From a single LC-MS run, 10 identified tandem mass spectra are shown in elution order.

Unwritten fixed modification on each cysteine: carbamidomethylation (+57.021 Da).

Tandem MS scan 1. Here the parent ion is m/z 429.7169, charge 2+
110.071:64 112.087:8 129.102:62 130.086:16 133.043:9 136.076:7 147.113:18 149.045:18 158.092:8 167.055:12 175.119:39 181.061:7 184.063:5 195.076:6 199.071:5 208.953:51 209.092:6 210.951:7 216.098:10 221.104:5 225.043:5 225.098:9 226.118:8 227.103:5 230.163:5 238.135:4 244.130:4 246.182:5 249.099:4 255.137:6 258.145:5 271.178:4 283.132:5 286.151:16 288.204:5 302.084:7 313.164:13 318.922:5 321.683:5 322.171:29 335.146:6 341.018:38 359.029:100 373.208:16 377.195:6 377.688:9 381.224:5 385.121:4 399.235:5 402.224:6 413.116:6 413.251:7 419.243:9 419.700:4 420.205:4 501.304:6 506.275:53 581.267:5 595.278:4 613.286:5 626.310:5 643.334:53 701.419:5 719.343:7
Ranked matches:
- SQHSMLR, near certain, 98%
Error: +1.7 ppm; Bonds covered: 5 of 6
Fragment matches: 175.119 y1; 288.204 y2; 419.243 y3; 506.275 y4; 643.334 y5; 322.171 y5++; 216.098 b2; 158.092 y1-NH3; 271.178 y2-NH3; 626.310 y5-NH3; 313.164 y5-H2O++; 377.195 y6-H2O++; 377.688 y6-NH3++; 199.071 b2-NH3; 335.146 b3-H2O; 110.071 Imm-H; 112.087 Imm-R-NH3

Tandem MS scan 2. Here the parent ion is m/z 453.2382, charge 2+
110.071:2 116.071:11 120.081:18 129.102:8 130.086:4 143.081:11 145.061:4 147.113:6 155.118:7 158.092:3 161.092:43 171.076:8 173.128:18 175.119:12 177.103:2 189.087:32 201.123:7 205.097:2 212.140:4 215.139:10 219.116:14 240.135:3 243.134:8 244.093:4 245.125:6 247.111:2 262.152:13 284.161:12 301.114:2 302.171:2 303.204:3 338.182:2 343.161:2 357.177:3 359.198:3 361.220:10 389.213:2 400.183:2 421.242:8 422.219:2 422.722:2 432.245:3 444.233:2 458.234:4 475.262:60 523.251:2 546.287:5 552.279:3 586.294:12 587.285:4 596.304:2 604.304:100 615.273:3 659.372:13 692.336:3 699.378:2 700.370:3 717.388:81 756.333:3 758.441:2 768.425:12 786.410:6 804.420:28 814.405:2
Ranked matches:
- TSLENVSR, near certain, 99%
Error: +0.5 ppm; Bonds covered: 7 of 7
Fragment matches: 175.119 y1; 262.152 y2; 361.220 y3; 475.262 y4; 604.304 y5; 717.388 y6; 359.198 y6++; 804.420 y7; 189.087 b2; 302.171 b3; 158.092 y1-NH3; 245.125 y2-NH3; 458.234 y4-NH3; 586.294 y5-H2O; 699.378 y6-H2O; 786.410 y7-H2O; 171.076 b2-H2O; 284.161 b3-H2O; 161.092 a2; 444.233 precursor-H2O++; 173.128 int SL-CO; 201.123 int SL; 215.139 int LE-CO; 243.134 int LE; 244.093 int EN; 343.161 int ENV; 357.177 int LEN

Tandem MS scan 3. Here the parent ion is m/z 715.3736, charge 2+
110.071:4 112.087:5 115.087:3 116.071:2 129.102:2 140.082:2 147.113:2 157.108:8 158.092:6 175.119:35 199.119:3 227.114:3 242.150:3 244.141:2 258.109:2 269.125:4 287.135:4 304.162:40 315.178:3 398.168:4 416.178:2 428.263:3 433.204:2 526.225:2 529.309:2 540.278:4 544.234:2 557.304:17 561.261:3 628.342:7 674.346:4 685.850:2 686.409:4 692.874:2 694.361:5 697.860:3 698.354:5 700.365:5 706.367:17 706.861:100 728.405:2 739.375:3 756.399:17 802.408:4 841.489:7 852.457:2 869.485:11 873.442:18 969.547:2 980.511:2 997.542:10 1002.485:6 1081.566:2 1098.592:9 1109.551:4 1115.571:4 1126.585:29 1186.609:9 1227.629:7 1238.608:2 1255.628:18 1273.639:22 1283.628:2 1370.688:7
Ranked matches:
- RSALEAQLQEER, near certain, 99%
Error: +0.4 ppm; Bonds covered: 11 of 11
Fragment matches: 175.119 y1; 304.162 y2; 433.204 y3; 561.261 y4; 674.346 y5; 802.408 y6; 873.442 y7; 1002.485 y8; 1115.571 y9; 1186.609 y10; 1273.639 y11; 244.141 b2; 315.178 b3; 428.263 b4; 557.304 b5; 628.342 b6; 756.399 b7; 869.485 b8; 997.542 b9; 1126.585 b10; 1255.628 b11; 157.108 y1-H2O; 158.092 y1-NH3; 287.135 y2-NH3; 416.178 y3-NH3; 544.234 y4-NH3; 227.114 b2-NH3; 540.278 b5-NH3; 739.375 b7-NH3; 852.457 b8-NH3; 980.511 b9-NH3; 1109.551 b10-NH3; 1238.608 b11-NH3; 529.309 a5; 728.405 a7; 841.489 a8; 969.547 a9; 1098.592 a10; 1227.629 a11; 706.367 precursor-H2O++; 706.861 precursor-NH3++; 242.150 int QL; 258.109 int QE; 112.087 Imm-R-NH3

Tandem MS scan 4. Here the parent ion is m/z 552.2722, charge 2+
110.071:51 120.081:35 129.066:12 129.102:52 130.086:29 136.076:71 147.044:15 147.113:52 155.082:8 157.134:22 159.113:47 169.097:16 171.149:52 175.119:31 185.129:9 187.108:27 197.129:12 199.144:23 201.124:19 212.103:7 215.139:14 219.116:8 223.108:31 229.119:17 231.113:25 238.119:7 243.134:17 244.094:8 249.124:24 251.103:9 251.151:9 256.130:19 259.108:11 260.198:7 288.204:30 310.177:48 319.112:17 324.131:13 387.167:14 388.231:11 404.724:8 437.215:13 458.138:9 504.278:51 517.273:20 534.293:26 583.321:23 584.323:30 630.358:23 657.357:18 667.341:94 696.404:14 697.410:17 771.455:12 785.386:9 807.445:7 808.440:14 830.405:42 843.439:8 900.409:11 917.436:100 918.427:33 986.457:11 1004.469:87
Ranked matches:
- VSSYYSELR, near certain, 99%
Error: +0.3 ppm; Bonds covered: 7 of 8
Fragment matches: 175.119 y1; 288.204 y2; 504.278 y4; 667.341 y5; 830.405 y6; 917.436 y7; 1004.469 y8; 187.108 b2; 900.409 y7-NH3; 986.457 y8-H2O; 169.097 b2-H2O; 256.130 b3-H2O; 159.113 a2; 136.076 Imm-Y

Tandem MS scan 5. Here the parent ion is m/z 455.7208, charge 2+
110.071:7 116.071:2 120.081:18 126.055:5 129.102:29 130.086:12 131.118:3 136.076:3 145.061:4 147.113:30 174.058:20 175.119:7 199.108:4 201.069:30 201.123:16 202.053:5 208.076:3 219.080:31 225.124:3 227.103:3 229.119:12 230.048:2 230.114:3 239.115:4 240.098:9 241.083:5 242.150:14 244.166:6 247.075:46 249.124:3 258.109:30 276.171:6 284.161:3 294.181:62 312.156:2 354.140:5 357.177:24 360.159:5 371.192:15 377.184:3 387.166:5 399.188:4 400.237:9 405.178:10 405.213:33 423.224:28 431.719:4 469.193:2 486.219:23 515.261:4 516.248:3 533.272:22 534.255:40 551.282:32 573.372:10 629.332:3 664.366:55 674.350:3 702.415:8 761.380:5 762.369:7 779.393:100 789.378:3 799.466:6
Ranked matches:
- MDIQEFK, near certain, 99%
Error: +0.5 ppm; Bonds covered: 6 of 6
Fragment matches: 147.113 y1; 294.181 y2; 423.224 y3; 551.282 y4; 664.366 y5; 779.393 y6; 247.075 b2; 360.159 b3; 129.102 y1-H2O; 130.086 y1-NH3; 276.171 y2-H2O; 405.213 y3-H2O; 533.272 y4-H2O; 534.255 y4-NH3; 761.380 y6-H2O; 762.369 y6-NH3; 219.080 a2; 201.123 int DI-CO; 229.119 int DI; 230.114 int QE-CO; 240.098 int QE-H2O; 242.150 int IQ; 258.109 int QE; 357.177 int DIQ; 371.192 int IQE; 387.166 int QEF-H2O; 405.178 int QEF; 486.219 int DIQE; 120.081 Imm-F

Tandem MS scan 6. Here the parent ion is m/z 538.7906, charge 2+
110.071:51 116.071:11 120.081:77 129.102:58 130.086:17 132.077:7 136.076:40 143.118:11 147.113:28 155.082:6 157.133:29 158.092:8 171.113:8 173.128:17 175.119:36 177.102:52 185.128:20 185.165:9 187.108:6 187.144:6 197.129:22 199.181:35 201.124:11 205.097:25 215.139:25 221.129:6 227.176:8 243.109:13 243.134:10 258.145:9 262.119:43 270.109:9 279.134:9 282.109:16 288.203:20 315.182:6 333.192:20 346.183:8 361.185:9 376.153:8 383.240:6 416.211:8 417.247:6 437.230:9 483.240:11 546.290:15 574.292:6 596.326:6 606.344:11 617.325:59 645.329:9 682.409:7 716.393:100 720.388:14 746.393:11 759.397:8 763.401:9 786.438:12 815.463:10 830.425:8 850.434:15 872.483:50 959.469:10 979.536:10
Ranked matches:
- GFGVVAEEIR, near certain, 99%
Error: +0.4 ppm; Bonds covered: 8 of 9
Fragment matches: 175.119 y1; 288.203 y2; 417.247 y3; 546.290 y4; 617.325 y5; 716.393 y6; 815.463 y7; 872.483 y8; 205.097 b2; 262.119 b3; 361.185 b4; 158.092 y1-NH3; 177.102 a2; 333.192 a4; 143.118 int VA-CO; 171.113 int VA; 215.139 int EI-CO; 243.134 int EI; 120.081 Imm-F

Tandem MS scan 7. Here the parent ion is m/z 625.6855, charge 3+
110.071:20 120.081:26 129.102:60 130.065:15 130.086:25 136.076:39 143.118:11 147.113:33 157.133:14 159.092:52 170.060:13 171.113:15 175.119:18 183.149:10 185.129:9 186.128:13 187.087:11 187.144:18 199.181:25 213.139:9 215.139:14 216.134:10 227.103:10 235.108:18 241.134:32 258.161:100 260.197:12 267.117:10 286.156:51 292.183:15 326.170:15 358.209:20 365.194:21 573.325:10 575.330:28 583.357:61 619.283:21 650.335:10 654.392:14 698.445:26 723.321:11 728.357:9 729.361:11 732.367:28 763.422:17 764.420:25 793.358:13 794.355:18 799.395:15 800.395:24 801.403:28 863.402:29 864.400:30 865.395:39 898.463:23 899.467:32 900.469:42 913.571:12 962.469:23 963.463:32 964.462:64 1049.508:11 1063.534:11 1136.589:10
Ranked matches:
- REGFELMVSKPEVILK, near certain, 99%
Error: +0.6 ppm; Bonds covered: 9 of 15
Fragment matches: 147.113 y1; 260.197 y2; 187.144 y3++; 698.445 y6; 913.571 y8; 619.283 b5; 732.367 b6; 863.402 b7; 962.469 b8; 1049.508 b9; 129.102 y1-H2O; 130.086 y1-NH3; 326.170 int PEV; 120.081 Imm-F; 864.400 b7 iso1

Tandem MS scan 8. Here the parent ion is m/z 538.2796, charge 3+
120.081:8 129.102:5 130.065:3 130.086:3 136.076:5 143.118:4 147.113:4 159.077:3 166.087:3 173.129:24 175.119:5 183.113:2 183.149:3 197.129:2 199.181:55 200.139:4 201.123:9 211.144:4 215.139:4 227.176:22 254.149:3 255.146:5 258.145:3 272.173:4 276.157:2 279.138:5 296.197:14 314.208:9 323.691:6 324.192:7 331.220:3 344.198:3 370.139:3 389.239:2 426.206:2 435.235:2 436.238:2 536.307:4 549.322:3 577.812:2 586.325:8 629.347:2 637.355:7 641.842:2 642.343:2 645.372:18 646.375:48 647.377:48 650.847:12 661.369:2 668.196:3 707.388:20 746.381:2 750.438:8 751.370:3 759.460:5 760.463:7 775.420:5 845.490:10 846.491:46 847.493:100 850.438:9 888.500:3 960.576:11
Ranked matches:
- GTQYEQGVLTFIEK, very likely, 90%
Error: +1.6 ppm; Bonds covered: 7 of 13
Fragment matches: 147.113 y1; 276.157 y2; 389.239 y3; 536.307 y4; 637.355 y5; 750.438 y6; 159.077 b2; 129.102 y1-H2O; 130.086 y1-NH3; 258.145 y2-H2O; 120.081 Imm-F; 136.076 Imm-Y

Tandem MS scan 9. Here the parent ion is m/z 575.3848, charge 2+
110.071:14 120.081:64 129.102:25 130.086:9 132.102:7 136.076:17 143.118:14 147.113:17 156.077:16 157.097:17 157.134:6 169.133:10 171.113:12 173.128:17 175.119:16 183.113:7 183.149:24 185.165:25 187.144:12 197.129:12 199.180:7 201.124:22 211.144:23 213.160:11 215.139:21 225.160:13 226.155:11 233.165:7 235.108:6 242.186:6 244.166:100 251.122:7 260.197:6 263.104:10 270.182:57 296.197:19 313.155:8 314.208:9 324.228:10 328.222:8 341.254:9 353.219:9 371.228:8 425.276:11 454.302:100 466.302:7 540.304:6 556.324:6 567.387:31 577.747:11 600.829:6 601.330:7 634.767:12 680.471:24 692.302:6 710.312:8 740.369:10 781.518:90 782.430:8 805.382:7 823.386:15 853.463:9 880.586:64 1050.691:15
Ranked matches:
- VGIVTLLPLPK, near certain, 99%
Error: +1.5 ppm; Bonds covered: 9 of 10
Fragment matches: 147.113 y1; 244.166 y2; 454.302 y4; 567.387 y5; 680.471 y6; 781.518 y7; 880.586 y8; 1050.691 y10; 157.097 b2; 270.182 b3; 130.086 y1-NH3; 226.155 y2-H2O; 129.102 a2; 242.186 a3; 143.118 int GI-CO; 171.113 int GI; 173.128 int VT-CO; 183.113 int VT-H2O; 183.149 int LP-CO; 185.165 int IV-CO; 187.144 int TL-CO; 197.129 int TL-H2O; 201.124 int VT; 211.144 int LP; 213.160 int IV; 215.139 int TL; 296.197 int IVT-H2O; 314.208 int IVT; 324.228 int LLP; 328.222 int TLL; 371.228 int GIVT; 425.276 int TLLP

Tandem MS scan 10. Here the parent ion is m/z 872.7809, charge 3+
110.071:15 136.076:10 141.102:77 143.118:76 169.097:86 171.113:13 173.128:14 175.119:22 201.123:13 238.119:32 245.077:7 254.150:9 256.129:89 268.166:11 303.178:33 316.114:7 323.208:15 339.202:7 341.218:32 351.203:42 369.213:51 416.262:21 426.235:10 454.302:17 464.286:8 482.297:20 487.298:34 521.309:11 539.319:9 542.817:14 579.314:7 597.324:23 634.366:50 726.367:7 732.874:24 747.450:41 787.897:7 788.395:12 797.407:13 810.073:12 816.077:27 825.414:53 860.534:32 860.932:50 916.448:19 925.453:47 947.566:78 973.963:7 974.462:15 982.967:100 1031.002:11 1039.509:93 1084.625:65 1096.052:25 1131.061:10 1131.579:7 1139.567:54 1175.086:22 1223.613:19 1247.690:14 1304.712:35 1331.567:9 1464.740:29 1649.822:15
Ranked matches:
- GIPASLLDEAGQCGYHSLLFALGAR, near certain, 99%
Error: +1.6 ppm; Bonds covered: 21 of 24
Fragment matches: 175.119 y1; 303.178 y3; 416.262 y4; 487.298 y5; 634.366 y6; 747.450 y7; 860.534 y8; 947.566 y9; 1084.625 y10; 542.817 y10++; 1247.690 y11; 1304.712 y12; 1464.740 y13; 732.874 y13++; 1649.822 y15; 825.414 y15++; 860.932 y16++; 925.453 y17++; 982.967 y18++; 1039.509 y19++; 1096.052 y20++; 1139.567 y21++; 1175.086 y22++; 1223.613 y23++; 816.077 y23+++; 171.113 b2; 268.166 b3; 339.202 b4; 426.235 b5; 539.319 b6; 787.897 y14-H2O++; 788.395 y14-NH3++; 916.448 y17-H2O++; 973.963 y18-H2O++; 974.462 y18-NH3++; 1031.002 y19-NH3++; 1131.061 y21-NH3++; 521.309 b6-H2O; 143.118 a2; 141.102 int PA-CO; 169.097 int PA; 173.128 int SL-CO; 201.123 int SL; 238.119 int PAS-H2O; 245.077 int DE; 256.129 int PAS; 316.114 int DEA; 369.213 int IPAS; 482.297 int PASLL; 597.324 int PASLLD; 110.071 Imm-H; 136.076 Imm-Y

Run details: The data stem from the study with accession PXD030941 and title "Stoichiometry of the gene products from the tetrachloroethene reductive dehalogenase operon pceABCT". The biological source of the sample is Dehalobacter restrictus. Enzyme used for proteolysis: trypsin. Note that the data were acquired on Orbitrap Exploris 480 with HCD fragmentation.